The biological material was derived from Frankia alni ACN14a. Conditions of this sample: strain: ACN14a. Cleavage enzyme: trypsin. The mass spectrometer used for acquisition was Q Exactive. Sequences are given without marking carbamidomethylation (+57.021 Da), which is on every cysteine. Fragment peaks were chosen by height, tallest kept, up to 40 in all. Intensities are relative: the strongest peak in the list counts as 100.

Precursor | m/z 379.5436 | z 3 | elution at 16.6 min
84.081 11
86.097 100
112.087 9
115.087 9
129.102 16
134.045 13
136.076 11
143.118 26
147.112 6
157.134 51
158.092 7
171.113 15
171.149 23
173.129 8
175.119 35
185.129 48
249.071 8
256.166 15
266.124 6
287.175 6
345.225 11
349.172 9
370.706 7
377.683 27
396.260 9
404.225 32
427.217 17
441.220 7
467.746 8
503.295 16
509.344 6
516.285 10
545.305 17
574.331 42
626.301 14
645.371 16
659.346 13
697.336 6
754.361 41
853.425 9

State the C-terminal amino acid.
That is arginine (R).

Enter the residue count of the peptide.
Its length is 11 residues.

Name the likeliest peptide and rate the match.
LAVVGAGQHER 0.99

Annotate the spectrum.
175.12: y1, 441.22: y3, 626.30: y5, 697.34: y6, 349.17: y6++, 754.36: y7, 377.68: y7++, 853.43: y8, 427.22: y8++, 185.13: b2, 158.09: y1-NH3, 467.75: y9-H2O++, 157.13: a2, 143.12: internal AV-CO, 171.11: internal AV, 256.17: internal VVG, 266.12: internal QH, 86.10: immonium L/I, 112.09: immonium R-NH3

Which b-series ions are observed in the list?
b2.

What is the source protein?
Methyltransferase type 11 domain-containing protein (FRAAL4217, Q0RI13), residues 129 to 139.